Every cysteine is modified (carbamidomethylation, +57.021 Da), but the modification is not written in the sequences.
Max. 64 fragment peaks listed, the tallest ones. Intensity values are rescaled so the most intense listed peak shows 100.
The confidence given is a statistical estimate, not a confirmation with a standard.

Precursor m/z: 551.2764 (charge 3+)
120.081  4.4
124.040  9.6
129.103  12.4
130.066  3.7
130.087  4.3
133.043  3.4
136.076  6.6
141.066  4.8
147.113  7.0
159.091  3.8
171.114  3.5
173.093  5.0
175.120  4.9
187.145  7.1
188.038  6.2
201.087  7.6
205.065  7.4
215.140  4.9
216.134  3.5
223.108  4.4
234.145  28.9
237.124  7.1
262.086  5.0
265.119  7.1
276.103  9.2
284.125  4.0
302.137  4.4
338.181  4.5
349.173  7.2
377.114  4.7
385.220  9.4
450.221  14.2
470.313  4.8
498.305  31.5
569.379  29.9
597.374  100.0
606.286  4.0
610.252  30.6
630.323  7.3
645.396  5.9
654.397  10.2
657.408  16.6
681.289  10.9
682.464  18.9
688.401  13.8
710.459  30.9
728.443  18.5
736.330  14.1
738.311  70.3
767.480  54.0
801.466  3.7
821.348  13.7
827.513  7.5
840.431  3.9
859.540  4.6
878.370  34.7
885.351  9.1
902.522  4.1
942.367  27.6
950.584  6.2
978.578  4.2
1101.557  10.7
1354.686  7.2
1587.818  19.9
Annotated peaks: y1-H2O = 129.103; y1-NH3 = 130.087; imm(C(cam)) = 133.043; y1 = 147.113; IG internal = 171.114; GM[Oxidation] internal = 205.065; y2-H2O = 216.134; y2 = 234.145; CT internal = 262.086; M[Oxidation]GA internal = 276.103; y3 = 349.173; CTD internal = 377.114; b3 = 385.220; y4 = 450.221; a4 = 470.313; b4 = 498.305; a5 = 569.379; b5 = 597.374; y5 = 610.252; y6 = 681.289; a6 = 682.464; b6 = 710.459; y7 = 738.311; b7 = 767.480; y8-CH4SO = 821.348; y9-CH4SO = 878.370; y8 = 885.351; y9 = 942.367; b10-CH4SO = 978.578; b13-CH4SO = 1354.686
Candidate: LRDIVIGM[Oxidation]GACTDSK, 99%
Elemental formula: C67H118N20O24S2
Theoretical neutral mass: 1650.8069 Da
Bonds covered: 12 of 14
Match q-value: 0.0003
Neutral mass: 1650.807 Da
Residues whose order the peaks leave open: L1-D3

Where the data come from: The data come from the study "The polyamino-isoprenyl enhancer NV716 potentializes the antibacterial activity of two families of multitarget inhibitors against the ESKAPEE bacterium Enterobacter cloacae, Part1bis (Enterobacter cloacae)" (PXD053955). The sample under study is from Enterobacter cloacae. The sample was digested using trypsin. The experiment used Q Exactive Plus as its mass spectrometer. Fragment peaks have been charge-reduced to 1+ wherever their charge could be determined.